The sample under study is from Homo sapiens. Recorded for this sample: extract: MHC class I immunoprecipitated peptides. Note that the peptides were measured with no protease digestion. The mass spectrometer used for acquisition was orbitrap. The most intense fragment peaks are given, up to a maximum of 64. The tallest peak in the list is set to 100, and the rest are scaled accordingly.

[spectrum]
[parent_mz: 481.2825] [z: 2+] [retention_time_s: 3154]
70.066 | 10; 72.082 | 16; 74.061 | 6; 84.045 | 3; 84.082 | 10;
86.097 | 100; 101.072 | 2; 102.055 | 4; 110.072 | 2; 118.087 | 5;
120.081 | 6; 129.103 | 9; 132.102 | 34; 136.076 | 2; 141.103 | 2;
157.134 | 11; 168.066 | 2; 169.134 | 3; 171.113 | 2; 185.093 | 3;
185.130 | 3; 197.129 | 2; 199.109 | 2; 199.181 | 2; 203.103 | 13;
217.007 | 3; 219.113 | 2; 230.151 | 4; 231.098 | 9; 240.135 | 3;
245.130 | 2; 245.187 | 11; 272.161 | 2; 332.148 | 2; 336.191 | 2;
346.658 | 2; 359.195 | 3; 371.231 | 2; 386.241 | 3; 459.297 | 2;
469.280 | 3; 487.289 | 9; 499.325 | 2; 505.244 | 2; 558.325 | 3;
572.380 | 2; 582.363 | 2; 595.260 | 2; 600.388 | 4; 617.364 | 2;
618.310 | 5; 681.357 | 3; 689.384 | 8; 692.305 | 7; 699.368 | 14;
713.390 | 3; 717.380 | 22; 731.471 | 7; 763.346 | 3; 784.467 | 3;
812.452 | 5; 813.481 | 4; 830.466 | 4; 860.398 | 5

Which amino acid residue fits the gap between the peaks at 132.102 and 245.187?
Gap 113.085: leucine or isoleucine (L/I), residue mass 113.084.

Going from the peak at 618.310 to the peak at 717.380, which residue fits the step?
The two peaks differ by 99.070; this matches valine (V), residue mass 99.068.

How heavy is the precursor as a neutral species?
960.550 Da, the result of (m/z minus 1.00728) times 2.

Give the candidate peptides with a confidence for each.
TETKGTVLI 98%

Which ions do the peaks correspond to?
y1 132.102 | y2 245.187 | y7 731.471 | b2 231.098 | b3 332.148 | b6 618.310 | b7 717.380 | b7^2 359.195 | b8 830.466 | b7-H2O 699.368 | b8-H2O 812.452 | a1 74.061 | a2 203.103 | a7 689.384 | internal TK 230.151 | internal GTVL 371.231 | internal KGTV 386.241 | V immonium 72.082 | E-H2O immonium 84.045 | K-NH3 immonium 84.082 | L/I immonium 86.097 | E immonium 102.055

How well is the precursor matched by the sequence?
We calculate m/z 481.2819, so the error is +1.3 ppm.

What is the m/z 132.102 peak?
m/z 132.102 corresponds to y1, i.e. the last residue (I), charge 1+.

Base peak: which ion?
The m/z 86.097 peak is L/I immonium, meaning the immonium ion of leucine or isoleucine.